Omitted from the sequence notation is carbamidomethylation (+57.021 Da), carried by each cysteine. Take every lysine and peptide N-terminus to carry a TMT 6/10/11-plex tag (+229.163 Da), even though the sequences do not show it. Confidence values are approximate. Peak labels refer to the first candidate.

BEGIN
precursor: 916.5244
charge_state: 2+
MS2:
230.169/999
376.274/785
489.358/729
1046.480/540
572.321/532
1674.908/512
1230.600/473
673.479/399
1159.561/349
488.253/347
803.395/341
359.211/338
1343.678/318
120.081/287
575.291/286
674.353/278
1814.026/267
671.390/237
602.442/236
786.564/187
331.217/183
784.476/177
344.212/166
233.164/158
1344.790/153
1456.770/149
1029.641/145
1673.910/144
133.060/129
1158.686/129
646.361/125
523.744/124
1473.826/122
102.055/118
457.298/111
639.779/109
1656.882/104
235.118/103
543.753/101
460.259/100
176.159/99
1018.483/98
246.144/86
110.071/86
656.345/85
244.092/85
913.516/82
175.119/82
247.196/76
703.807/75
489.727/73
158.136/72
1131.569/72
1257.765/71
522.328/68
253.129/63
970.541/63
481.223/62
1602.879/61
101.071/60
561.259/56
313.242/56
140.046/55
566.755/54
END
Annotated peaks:
102.055	immonium E
230.169	tag ion
244.092	internal EN
331.217	a1
359.211	b1
376.274	y1
460.259	a2
488.253	b2
489.358	y2
602.442	y3
646.361	a4
656.345	b4-H2O
673.479	y4
674.353	b4
786.564	y5
803.395	b5
1018.483	a7
1029.641	y7
1046.480	b7
1131.569	a8
1158.686	y8
1159.561	b8
1230.600	b9
1257.765	y9
1343.678	b10
1344.790	y10
1456.770	b11
1473.826	y11
Sequence: EESVENEIAILK, 0.99
Modified residues: only the fixed ones; Calculated monoisotopic mass: 1831.0344 Da; Precursor error: -0.1 ppm; Explained intensity: 62%; Cleavages seen: 10 of 11; Source protein: Protein kinase domain-containing protein (NEMVEDRAFT_v1g120257, A7SJ85); Protein's organism: Nematostella vectensis; Residues the ladder does not order: N6-E7

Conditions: The sample material stems from Nematostella vectensis. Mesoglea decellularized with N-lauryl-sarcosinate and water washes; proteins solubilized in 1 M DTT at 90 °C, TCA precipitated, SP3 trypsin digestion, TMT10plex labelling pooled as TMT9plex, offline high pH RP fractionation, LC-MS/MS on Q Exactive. Sample conditions: material: decellularized mesoglea (extracellular matrix). Proteolysis was carried out with trypsin. Note that the instrument was Q Exactive.